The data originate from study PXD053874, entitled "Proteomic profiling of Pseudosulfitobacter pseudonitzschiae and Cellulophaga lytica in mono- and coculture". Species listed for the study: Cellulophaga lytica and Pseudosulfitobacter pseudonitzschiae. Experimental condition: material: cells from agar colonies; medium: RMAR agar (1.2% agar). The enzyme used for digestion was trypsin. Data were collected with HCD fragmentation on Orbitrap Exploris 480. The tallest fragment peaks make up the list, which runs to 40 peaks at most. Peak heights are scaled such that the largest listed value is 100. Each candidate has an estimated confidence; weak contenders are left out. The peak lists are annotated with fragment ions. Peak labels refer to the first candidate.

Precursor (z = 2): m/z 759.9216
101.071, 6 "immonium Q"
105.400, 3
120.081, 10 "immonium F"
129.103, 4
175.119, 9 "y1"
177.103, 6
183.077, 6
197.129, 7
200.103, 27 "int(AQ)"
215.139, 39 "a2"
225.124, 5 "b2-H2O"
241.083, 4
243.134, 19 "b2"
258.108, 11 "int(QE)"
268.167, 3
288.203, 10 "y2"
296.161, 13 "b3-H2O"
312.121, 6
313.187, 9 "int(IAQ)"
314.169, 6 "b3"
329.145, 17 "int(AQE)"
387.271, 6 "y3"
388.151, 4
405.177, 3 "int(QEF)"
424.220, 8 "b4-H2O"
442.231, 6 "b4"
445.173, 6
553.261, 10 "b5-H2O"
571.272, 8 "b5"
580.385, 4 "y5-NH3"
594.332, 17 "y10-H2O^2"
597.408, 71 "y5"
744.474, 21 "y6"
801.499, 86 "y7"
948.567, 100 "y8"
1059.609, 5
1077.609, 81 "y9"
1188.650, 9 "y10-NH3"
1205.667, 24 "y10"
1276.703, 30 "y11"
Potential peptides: {"EIAQEFGFPLVIR": 0.99}
Mods: none | Chemical formula: C72H111N17O19 | Precursor mass error: +2.9 ppm | Intensity explained: 93% | Bond coverage: 10 of 12 | Protein's organism: Cellulophaga lytica | Observed mass: 1517.829 Da